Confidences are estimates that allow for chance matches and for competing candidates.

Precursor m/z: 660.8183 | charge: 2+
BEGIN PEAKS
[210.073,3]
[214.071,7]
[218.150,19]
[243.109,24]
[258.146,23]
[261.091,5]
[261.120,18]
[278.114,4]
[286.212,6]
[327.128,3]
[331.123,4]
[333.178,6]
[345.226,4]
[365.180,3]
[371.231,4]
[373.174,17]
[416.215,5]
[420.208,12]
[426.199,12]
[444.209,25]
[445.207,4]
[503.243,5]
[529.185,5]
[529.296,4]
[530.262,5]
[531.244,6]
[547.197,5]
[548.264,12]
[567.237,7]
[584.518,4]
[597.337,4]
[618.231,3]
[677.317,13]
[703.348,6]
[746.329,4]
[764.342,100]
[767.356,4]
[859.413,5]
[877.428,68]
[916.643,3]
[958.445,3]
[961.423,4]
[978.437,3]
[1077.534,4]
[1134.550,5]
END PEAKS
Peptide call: ADGK[+72.0211]ISEQSDAK
Chance of being right: 75%
Not ruled out: none of these (prob. 25%)
Precursor neutral mass: 1319.622 Da
Annotated peaks: 764.342 is y7 | 877.428 is y8 | 444.209 is b4 | 258.146 is int. GK[+72.0211] | 218.150 is y2 | 373.174 is int. DGK[+72.0211] | 677.317 is y6 | 426.199 is b4-H2O | 420.208 is y4 | 548.264 is y5 | 333.178 is y3 | 531.244 is y5-NH3 | 416.215 is a4 | 1134.550 is y10 | 530.262 is y5-H2O | 859.413 is y8-H2O | 746.329 is y7-H2O | 1077.534 is y9 | 331.123 is int. QSD | 371.231 is int. GK[+72.0211]I

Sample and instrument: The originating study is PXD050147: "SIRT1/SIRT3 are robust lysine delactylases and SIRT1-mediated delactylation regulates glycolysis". The material is from Homo sapiens. Recorded for this sample: strain: HepG2; material: cells; health: hepatoblastoma; genotype: SIRT1 knockout; extract: lysine lactylation peptide enrichment (pan anti-Kla). Peptides were produced with trypsin as the protease. How were the spectra acquired? On Q Exactive HF, using HCD.